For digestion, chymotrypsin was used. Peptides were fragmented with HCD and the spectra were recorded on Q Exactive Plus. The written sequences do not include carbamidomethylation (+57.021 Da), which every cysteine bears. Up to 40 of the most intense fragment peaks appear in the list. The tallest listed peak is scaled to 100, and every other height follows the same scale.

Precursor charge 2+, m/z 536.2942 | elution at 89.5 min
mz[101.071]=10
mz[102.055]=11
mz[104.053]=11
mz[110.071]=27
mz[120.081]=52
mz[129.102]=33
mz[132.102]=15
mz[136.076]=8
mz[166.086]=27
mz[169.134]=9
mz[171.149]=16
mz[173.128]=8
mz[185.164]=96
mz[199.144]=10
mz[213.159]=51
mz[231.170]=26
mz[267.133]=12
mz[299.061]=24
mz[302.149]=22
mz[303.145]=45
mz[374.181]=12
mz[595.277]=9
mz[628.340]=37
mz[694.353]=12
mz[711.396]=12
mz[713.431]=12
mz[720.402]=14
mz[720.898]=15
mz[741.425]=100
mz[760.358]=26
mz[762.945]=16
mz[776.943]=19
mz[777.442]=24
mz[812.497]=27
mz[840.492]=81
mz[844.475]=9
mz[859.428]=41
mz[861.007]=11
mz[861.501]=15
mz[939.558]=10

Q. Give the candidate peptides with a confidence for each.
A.
1. LVVGTDLAHF: 99%

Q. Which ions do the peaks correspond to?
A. H immonium 110.07, F immonium 120.08, y1 166.09, a2 185.16, b2 213.16, y2 303.15, y3 374.18, y7 760.36, y8 859.43

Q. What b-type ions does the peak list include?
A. b2.

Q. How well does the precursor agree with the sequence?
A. The error is -2.0 ppm, given a calculated m/z of 536.2953.

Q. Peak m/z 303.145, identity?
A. m/z 303.145 = y2; the last 2 residues (HF), charge 1+.